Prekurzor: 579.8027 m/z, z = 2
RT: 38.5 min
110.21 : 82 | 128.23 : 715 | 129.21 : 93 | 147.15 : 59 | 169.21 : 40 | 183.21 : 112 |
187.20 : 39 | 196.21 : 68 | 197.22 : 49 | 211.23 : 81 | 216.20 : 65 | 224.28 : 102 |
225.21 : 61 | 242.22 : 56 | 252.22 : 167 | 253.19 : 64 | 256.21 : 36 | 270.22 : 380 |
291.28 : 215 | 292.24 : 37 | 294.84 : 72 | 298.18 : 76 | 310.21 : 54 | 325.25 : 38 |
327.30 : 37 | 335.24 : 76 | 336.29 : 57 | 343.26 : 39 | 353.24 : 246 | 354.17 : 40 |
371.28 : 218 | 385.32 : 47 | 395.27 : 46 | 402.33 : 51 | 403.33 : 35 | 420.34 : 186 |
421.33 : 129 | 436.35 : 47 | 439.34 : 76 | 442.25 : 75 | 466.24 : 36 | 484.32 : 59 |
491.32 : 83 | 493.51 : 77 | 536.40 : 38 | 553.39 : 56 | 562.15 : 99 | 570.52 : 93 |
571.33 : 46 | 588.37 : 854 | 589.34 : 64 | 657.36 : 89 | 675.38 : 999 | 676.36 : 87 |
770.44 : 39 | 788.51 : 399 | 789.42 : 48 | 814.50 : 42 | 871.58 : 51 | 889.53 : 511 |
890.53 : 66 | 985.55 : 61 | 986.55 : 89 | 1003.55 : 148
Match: (+42.01)-LNTLSPAEGSK, probability 75%; else anything else, probability 25%
Neutral mass: 1157.591 Da
Identified fragments: 128.23 a1, 147.15 y1, 216.20 y2-H2O, 242.22 a2, 252.22 b2-H2O, 270.22 b2, 291.28 y3, 294.84 y6(2+), 343.26 a3, 353.24 b3-H2O, 371.28 b3, 402.33 y4-H2O, 420.34 y4, 466.24 b4-H2O, 484.32 b4, 491.32 y5, 553.39 b5-H2O, 588.37 y6, 589.34 y6 13C, 657.36 y7-H2O, 675.38 y7, 676.36 y7 13C, 770.44 y8-H2O, 788.51 y8, 789.42 y8 13C, 871.58 y9-H2O, 889.53 y9, 890.53 y9 13C, 985.55 y10-H2O, 986.55 y10-NH3, 1003.55 y10

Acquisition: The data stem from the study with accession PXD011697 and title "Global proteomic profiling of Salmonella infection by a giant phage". Recorded for this sample: organism: Salmonella enterica serovar Typhimurium; material: cells; medium: M9CA medium with glucose. enzyme=trypsin. Spectrometer: Orbitrap Fusion Lumos. Fragments were measured at unit resolution, so match them within 0.5 m/z.